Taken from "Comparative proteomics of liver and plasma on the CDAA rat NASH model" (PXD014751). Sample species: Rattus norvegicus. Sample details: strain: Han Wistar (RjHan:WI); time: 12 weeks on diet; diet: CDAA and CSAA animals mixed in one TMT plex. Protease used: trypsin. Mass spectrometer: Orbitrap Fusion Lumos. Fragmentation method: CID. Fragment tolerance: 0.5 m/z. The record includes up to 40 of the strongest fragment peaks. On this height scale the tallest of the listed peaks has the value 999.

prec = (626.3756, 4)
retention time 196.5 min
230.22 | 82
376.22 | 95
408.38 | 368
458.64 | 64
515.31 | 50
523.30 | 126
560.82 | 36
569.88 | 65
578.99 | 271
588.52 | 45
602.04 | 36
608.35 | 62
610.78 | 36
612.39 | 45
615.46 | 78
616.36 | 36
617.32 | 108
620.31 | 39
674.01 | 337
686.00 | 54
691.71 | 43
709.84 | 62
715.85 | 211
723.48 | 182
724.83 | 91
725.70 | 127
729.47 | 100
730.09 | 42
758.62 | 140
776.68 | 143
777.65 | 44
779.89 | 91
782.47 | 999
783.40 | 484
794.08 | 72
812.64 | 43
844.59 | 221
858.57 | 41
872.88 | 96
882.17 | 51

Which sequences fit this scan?
[TMT6plex]-VTK[TMT6plex]EEWDVIEGLIRK[TMT6plex], 99%

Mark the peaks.
y5++ 408.38
b7++ 674.01
y8++ 578.99
b10++ 844.59
b8++ 723.48
y4+ 758.62
y14+++ 725.70
b5++ 523.30
y10++ 729.47
b11++ 872.88
y1+ 376.22
b9++ 779.89
y11++ 794.08
y2-NH3+ 515.31
y12++ 858.57

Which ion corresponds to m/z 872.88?
The signal at m/z 872.88 is annotated b11++: the first 11 residues (VTKEEWDVIEG), charge 2+.

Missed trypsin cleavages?
n = 2; after K3 and R14.

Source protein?
2,4-dienoyl-CoA reductase [(3E)-enoyl-CoA-producing], mitochondrial (Decr1, Q64591), residues 317 to 331.